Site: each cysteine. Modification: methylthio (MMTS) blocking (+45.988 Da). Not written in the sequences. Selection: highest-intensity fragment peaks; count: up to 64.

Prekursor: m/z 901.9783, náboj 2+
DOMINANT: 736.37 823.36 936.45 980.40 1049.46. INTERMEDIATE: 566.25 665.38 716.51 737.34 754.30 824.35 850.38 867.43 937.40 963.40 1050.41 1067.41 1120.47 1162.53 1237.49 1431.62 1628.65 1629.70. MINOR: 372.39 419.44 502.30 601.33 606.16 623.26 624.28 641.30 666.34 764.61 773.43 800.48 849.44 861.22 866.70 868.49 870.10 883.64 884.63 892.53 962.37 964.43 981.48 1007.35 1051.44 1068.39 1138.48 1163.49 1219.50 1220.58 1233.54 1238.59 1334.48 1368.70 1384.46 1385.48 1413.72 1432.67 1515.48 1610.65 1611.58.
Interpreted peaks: 823.36 y7, 936.45 y8, 736.37 y6, 1049.46 y9, 980.40 b10, 1431.62 y13, 1162.53 y10, 665.38 y5, 867.43 b9, 1628.65 b16, 1067.41 b11, 566.25 y4, 754.30 b8, 1050.41 y9 iso1, 716.51 y13(2+), 1237.49 b13, 1629.70 b16 iso1, 963.40 b10-17, 1120.47 b12-18, 850.38 b9-17, 937.40 y8 iso1, 824.35 y7 iso1, 981.48 b10 iso1, 641.30 b7, 962.37 b10-18, 1163.49 y10 iso1, 1384.46 b14, 1432.67 y13 iso1, 1233.54 y11, 1068.39 b11 iso1, 849.44 b9-18, 624.28 b7-17, 868.49 b9 iso1, 1515.48 b15, 1138.48 b12, 666.34 y5 iso1, 1334.48 y12, 1610.65 b16-18, 1413.72 y13-18, 773.43 y14(2+), 964.43 b10-17 iso1, 1385.48 b14 iso1, 1611.58 b16-18 iso1, 1219.50 b13-18, 1238.59 b13 iso1, 623.26 b7-18
Candidate peptides: {"DAANPTALLLSAVM[Oxidation]MLR": "65%", "DAANPTALLLSAVMM[Oxidation]LR": "35%"}
From protein: Isocitrate dehydrogenase [NAD] subunit, mitochondrial (BEMITA_LOCUS4779, A0A9P0A730); Residues: 291-307; Neutral mass: 1801.942 Da

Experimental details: Organism of origin: Bemisia tabaci. The sample: material: whole adult insects; medium: cotton seedlings. The enzyme used for digestion was trypsin. The data come from LTQ Orbitrap Velos. Expect fragment mass errors of up to 0.5 m/z.